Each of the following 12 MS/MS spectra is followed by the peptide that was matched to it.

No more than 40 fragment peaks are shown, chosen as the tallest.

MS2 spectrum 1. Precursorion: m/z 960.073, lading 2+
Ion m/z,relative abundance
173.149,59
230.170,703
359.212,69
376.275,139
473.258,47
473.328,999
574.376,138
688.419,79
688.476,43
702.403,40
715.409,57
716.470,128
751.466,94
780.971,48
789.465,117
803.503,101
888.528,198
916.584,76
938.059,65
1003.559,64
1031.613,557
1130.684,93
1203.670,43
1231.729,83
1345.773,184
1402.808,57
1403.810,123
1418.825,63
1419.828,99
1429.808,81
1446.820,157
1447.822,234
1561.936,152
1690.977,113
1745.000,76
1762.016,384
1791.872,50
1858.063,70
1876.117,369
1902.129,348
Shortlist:
  [TMT6plex]-EK[TMT6plex]SIDVTNTPK[TMT6plex] | 0.99
Marked peaks: 376.275 y1 | 473.328 y2 | 574.376 y3 | 688.419 y4 | 789.465 y5 | 888.528 y6 | 1003.559 y7 | 1203.670 y9 | 780.971 y10++ | 359.212 b1 | 716.470 b2 | 803.503 b3 | 916.584 b4 | 1031.613 b5 | 1130.684 b6 | 1231.729 b7 | 1345.773 b8 | 1446.820 b9 | 688.476 a2 | 1418.825 a9 | 230.170 cleaved tag | 1419.828 a9 M+1 | 1447.822 b9 M+1

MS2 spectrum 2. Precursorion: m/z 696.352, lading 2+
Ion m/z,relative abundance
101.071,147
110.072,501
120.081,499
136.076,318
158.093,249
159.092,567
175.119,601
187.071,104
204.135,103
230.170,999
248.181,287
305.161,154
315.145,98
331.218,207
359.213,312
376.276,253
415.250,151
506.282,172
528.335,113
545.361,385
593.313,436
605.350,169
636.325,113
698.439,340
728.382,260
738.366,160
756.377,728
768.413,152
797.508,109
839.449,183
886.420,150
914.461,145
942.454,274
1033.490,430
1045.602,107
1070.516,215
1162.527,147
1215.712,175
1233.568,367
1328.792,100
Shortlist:
  [TMT6plex]-EFSYWQFR | 0.99
Marked peaks: 175.119 y1 | 636.325 y4 | 886.420 y6 | 1033.490 y7 | 359.213 b1 | 506.282 b2 | 593.313 b3 | 756.377 b4 | 942.454 b5 | 1070.516 b6 | 158.093 y1-NH3 | 305.161 y2-NH3 | 738.366 b4-H2O | 331.218 a1 | 728.382 a4 | 914.461 a5 | 315.145 int WQ | 101.071 Q immonium | 120.081 F immonium | 136.076 Y immonium | 159.092 W immonium | 230.170 cleaved tag

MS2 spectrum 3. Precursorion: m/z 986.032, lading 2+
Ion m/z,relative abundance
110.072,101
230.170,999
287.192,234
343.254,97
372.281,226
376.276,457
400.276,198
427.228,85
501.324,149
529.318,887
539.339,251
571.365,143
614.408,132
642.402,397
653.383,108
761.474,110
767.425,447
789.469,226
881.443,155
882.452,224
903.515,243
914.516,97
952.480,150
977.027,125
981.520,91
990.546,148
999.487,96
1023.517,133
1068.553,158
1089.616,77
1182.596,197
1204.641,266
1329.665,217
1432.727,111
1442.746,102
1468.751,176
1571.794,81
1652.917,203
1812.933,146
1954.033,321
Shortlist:
  [TMT6plex]-GIEIFNSVDNNYK[TMT6plex] | 0.99
Marked peaks: 376.276 y1 | 539.339 y2 | 653.383 y3 | 767.425 y4 | 882.452 y5 | 981.520 y6 | 1068.553 y7 | 1182.596 y8 | 1329.665 y9 | 1442.746 y10 | 1571.794 y11 | 287.192 b1 | 400.276 b2 | 529.318 b3 | 642.402 b4 | 789.469 b5 | 903.515 b6 | 990.546 b7 | 1089.616 b8 | 1204.641 b9 | 1432.727 b11 | 372.281 a2 | 501.324 a3 | 614.408 a4 | 761.474 a5 | 977.027 precursor-H2O++ | 230.170 cleaved tag

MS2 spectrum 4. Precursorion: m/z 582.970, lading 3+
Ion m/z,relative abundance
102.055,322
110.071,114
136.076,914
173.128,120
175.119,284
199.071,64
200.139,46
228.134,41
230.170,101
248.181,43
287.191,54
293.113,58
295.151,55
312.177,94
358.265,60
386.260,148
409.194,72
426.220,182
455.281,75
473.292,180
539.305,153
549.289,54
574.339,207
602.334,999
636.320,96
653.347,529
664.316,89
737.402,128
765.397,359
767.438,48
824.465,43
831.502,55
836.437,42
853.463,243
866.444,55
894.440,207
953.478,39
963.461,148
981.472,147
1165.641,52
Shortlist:
  [TMT6plex]-GVSEYESININHR | 0.99
Marked peaks: 175.119 y1 | 312.177 y2 | 426.220 y3 | 539.305 y4 | 653.347 y5 | 853.463 y7 | 287.191 b1 | 386.260 b2 | 473.292 b3 | 602.334 b4 | 765.397 b5 | 894.440 b6 | 981.472 b7 | 295.151 y2-NH3 | 409.194 y3-NH3 | 636.320 y5-NH3 | 836.437 y7-NH3 | 455.281 b3-H2O | 963.461 b7-H2O | 358.265 a2 | 574.339 a4 | 737.402 a5 | 866.444 a6 | 953.478 a7 | 200.139 int IN-CO | 228.134 int IN | 293.113 int EY | 102.055 E immonium | 110.071 H immonium | 136.076 Y immonium | 230.170 cleaved tag

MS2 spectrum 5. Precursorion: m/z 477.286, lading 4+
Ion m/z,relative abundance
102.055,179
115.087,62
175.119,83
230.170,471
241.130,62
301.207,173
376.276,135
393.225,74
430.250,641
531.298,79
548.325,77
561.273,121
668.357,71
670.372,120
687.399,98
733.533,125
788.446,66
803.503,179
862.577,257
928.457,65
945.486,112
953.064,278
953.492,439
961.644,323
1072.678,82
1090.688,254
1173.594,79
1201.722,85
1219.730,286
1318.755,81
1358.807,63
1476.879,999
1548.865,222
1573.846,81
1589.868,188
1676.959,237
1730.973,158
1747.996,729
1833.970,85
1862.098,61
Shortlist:
  [TMT6plex]-AETREEVEK[TMT6plex]K[TMT6plex] | 0.99
Marked peaks: 376.276 y1 | 733.533 y2 | 862.577 y3 | 961.644 y4 | 1090.688 y5 | 1219.730 y6 | 1476.879 y8 | 301.207 b1 | 430.250 b2 | 531.298 b3 | 687.399 b4 | 945.486 b6 | 1173.594 b8 | 1072.678 y5-H2O | 1201.722 y6-H2O | 1358.807 y7-NH3 | 670.372 b4-NH3 | 928.457 b6-NH3 | 102.055 E immonium | 230.170 cleaved tag

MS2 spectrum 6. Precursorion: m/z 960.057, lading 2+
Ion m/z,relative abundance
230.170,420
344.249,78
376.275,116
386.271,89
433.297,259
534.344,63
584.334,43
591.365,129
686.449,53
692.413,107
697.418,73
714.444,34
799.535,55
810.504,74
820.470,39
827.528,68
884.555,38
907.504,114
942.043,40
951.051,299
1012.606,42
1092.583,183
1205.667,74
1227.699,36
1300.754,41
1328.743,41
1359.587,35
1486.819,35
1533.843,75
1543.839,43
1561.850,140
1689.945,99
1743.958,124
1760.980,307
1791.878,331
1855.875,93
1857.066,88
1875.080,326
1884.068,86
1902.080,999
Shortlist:
  [TMT6plex]-RTNLIGQSQTGTGK[TMT6plex] | 0.99
Marked peaks: 376.275 y1 | 433.297 y2 | 534.344 y3 | 591.365 y4 | 692.413 y5 | 820.470 y6 | 907.504 y7 | 1092.583 y9 | 1205.667 y10 | 1533.843 y13 | 386.271 b1 | 714.444 b4 | 827.528 b5 | 884.555 b6 | 1012.606 b7 | 1227.699 b9 | 1328.743 b10 | 1486.819 b12 | 1543.839 b13 | 584.334 b3-NH3 | 697.418 b4-NH3 | 810.504 b5-NH3 | 686.449 a4 | 799.535 a5 | 1300.754 a10 | 951.051 precursor-H2O++ | 230.170 cleaved tag

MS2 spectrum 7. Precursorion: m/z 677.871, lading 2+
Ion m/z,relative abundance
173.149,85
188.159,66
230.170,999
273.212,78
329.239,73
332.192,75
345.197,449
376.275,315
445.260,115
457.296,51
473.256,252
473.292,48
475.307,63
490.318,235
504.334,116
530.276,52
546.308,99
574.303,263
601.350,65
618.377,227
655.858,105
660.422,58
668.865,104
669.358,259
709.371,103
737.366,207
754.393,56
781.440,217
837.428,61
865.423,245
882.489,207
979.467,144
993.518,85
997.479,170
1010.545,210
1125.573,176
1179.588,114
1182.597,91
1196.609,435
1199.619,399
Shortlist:
  [TMT6plex]-DQTYQNK[TMT6plex] | 0.99
Marked peaks: 376.275 y1 | 490.318 y2 | 618.377 y3 | 781.440 y4 | 882.489 y5 | 1010.545 y6 | 345.197 b1 | 473.256 b2 | 574.303 b3 | 737.366 b4 | 865.423 b5 | 979.467 b6 | 473.292 y2-NH3 | 601.350 y3-NH3 | 993.518 y6-NH3 | 445.260 a2 | 546.308 a3 | 709.371 a4 | 837.428 a5 | 668.865 precursor-H2O++ | 669.358 precursor-NH3++ | 230.170 cleaved tag

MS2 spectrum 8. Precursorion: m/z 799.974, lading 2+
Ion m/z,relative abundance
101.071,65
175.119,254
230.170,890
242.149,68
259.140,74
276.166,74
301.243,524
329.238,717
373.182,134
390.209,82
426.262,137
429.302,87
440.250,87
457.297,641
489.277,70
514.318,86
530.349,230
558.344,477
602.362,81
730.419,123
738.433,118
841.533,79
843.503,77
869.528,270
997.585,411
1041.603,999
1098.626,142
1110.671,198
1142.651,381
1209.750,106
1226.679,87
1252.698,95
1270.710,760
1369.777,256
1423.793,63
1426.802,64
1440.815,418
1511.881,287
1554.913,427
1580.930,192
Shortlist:
  [TMT6plex]-VQTPTIQLVNTR | 0.99
Marked peaks: 175.119 y1 | 276.166 y2 | 390.209 y3 | 489.277 y4 | 602.362 y5 | 730.419 y6 | 843.503 y7 | 1041.603 y9 | 1142.651 y10 | 1270.710 y11 | 329.238 b1 | 457.297 b2 | 558.344 b3 | 869.528 b6 | 997.585 b7 | 1110.671 b8 | 259.140 y2-NH3 | 373.182 y3-NH3 | 1252.698 y11-H2O | 738.433 b5-H2O | 301.243 a1 | 429.302 a2 | 530.349 a3 | 841.533 a6 | 242.149 int IQ | 440.250 int PTIQ | 101.071 Q immonium | 230.170 cleaved tag

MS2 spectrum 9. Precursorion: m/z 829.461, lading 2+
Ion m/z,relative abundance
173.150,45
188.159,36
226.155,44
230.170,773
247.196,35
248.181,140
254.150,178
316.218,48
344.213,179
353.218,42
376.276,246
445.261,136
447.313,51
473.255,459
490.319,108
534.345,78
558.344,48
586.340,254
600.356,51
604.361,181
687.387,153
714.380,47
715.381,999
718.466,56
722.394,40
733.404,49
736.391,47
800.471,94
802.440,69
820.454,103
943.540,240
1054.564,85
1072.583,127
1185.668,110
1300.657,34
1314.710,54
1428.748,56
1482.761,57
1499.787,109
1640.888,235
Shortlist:
  [TMT6plex]-NELELPENNK[TMT6plex] | 0.99
Marked peaks: 376.276 y1 | 490.319 y2 | 604.361 y3 | 733.404 y4 | 943.540 y6 | 1072.583 y7 | 1185.668 y8 | 1314.710 y9 | 344.213 b1 | 473.255 b2 | 586.340 b3 | 715.381 b4 | 1054.564 b7 | 316.218 a1 | 445.261 a2 | 558.344 a3 | 687.387 a4 | 820.454 precursor-H2O++ | 230.170 cleaved tag

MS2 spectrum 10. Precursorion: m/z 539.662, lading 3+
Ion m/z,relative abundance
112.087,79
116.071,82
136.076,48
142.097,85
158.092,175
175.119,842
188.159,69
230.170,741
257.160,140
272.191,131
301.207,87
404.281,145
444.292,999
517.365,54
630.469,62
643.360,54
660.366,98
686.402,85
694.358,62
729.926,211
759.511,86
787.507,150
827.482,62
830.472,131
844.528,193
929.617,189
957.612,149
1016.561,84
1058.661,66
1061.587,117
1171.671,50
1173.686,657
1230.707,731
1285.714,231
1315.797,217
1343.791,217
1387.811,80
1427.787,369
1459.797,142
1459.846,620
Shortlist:
  [TMT6plex]-AK[TMT6plex]EGITDGLVR | 0.99
Marked peaks: 175.119 y1 | 444.292 y4 | 660.366 y6 | 830.472 y8 | 301.207 b1 | 787.507 b3 | 844.528 b4 | 957.612 b5 | 1058.661 b6 | 1173.686 b7 | 1230.707 b8 | 1343.791 b9 | 158.092 y1-NH3 | 257.160 y2-NH3 | 630.469 a2 | 759.511 a3 | 929.617 a5 | 1315.797 a9 | 112.087 R-NH3 immonium | 230.170 cleaved tag

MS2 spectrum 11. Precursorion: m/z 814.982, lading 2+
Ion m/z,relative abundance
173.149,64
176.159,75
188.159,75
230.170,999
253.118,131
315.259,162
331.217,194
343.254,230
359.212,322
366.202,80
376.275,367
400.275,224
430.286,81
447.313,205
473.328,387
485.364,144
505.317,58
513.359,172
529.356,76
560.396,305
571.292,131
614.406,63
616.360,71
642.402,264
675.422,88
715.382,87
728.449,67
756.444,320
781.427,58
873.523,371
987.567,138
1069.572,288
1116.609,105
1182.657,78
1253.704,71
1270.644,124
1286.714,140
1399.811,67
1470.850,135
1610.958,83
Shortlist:
  [TMT6plex]-LGIENPTDIAK[TMT6plex] | 0.99
Marked peaks: 376.275 y1 | 447.313 y2 | 560.396 y3 | 675.422 y4 | 873.523 y6 | 987.567 y7 | 1116.609 y8 | 1286.714 y10 | 343.254 b1 | 400.275 b2 | 513.359 b3 | 642.402 b4 | 756.444 b5 | 1069.572 b8 | 1182.657 b9 | 1253.704 b10 | 430.286 y2-NH3 | 315.259 a1 | 485.364 a3 | 614.406 a4 | 728.449 a5 | 230.170 cleaved tag

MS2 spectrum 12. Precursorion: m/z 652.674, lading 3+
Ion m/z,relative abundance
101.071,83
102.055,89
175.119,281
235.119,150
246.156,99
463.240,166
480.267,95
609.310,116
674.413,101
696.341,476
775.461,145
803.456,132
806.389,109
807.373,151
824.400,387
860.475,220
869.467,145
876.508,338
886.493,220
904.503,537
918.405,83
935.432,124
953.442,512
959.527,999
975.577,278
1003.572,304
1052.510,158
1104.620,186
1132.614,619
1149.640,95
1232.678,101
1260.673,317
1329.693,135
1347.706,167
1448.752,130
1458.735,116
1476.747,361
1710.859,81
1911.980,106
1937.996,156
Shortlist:
  [TMT6plex]-RTQSTTVEQSEPHAR | 0.99
Marked peaks: 175.119 y1 | 246.156 y2 | 480.267 y4 | 609.310 y5 | 696.341 y6 | 824.400 y7 | 953.442 y8 | 1052.510 y9 | 803.456 b5 | 904.503 b6 | 1003.572 b7 | 1132.614 b8 | 1260.673 b9 | 1347.706 b10 | 1476.747 b11 | 1710.859 b13 | 463.240 y4-NH3 | 806.389 y7-H2O | 807.373 y7-NH3 | 935.432 y8-H2O | 886.493 b6-H2O | 1329.693 b10-H2O | 1458.735 b11-H2O | 775.461 a5 | 876.508 a6 | 975.577 a7 | 1104.620 a8 | 1232.678 a9 | 1448.752 a11 | 235.119 int PH | 101.071 Q immonium | 102.055 E immonium

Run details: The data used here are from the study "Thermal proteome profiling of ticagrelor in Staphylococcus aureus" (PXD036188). The sample derives from Staphylococcus aureus. Proteolysis: trypsin. Spectrometer: Q Exactive.